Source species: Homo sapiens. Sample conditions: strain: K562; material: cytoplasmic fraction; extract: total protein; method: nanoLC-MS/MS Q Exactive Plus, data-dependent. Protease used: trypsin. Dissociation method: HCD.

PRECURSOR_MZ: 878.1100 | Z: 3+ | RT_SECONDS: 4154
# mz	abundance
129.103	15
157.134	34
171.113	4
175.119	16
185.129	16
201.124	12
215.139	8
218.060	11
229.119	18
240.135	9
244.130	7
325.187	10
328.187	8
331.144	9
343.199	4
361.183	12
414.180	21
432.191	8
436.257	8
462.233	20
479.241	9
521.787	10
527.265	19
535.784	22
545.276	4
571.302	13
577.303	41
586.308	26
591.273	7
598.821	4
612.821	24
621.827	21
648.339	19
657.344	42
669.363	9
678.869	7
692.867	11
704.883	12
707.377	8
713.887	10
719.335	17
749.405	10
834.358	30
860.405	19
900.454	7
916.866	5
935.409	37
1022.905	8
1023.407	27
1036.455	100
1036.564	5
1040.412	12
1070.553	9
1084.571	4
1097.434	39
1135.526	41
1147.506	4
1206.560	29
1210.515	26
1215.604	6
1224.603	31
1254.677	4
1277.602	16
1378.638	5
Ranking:
- AIPTTGRGSSGVGLTAAVTTDQETGER: high, 99%
Modifications: none
Theoretical neutral mass: 2631.3100 Da
Precursor mass error: -0.7 ppm
Share of listed intensity explained: 49%
Protein match: DNA replication licensing factor MCM3 (MCM3, P25205)
Protein positions: 365-391
Order not shown by the fragments: A1-I2, P3-V12, G25-E26
Fragment matches: a2 = 157.13, internal GL = 171.11, y1 = 175.12, b2 = 185.13, internal VT = 201.12, internal LT = 215.14, internal SGV = 244.13, internal GLTA = 343.20, y3 = 361.18, y4 = 462.23, b13²⁺ = 571.30, y5 = 591.27, b15-H2O²⁺ = 669.36, b16-H2O²⁺ = 704.88, b16²⁺ = 713.89, y6 = 719.34, b17²⁺ = 749.41, y7 = 834.36, y8 = 935.41, y9 = 1036.46, b12 = 1084.57, y10 = 1135.53, y11 = 1206.56, y25-H2O²⁺ = 1215.60, y25²⁺ = 1224.60, b14 = 1254.68, y12 = 1277.60, y13 = 1378.64